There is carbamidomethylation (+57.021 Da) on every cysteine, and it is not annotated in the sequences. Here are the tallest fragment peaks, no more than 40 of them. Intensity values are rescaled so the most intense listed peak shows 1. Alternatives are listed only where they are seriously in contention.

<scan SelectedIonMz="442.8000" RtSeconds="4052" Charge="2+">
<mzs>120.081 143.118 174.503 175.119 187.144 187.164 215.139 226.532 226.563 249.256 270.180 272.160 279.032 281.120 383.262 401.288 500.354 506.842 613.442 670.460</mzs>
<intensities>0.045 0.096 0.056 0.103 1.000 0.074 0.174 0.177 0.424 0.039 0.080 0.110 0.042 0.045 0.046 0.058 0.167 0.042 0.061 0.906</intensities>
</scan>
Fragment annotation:
175.119: y1
401.288: y3
500.354: y4
613.442: y5
670.460: y6
215.139: b2
272.160: b3
187.144: a2
270.180: internal GLV
383.262: internal LGLV
Rank 1: TLGLVILR (confident)
Mods: none
Formula: C41H77N11O10
Precursor error: -0.0 ppm
Matched intensity: 72%
Cleavages seen: 5 of 7
Measured neutral mass: 883.585 Da
Residues whose order the peaks leave open: T1-L2

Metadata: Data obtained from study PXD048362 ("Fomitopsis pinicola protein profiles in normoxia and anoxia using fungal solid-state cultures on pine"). organism=Fomitopsis pinicola. Proteins were proteolysed with trypsin. Tandem mass spectra were obtained on Orbitrap Exploris 480.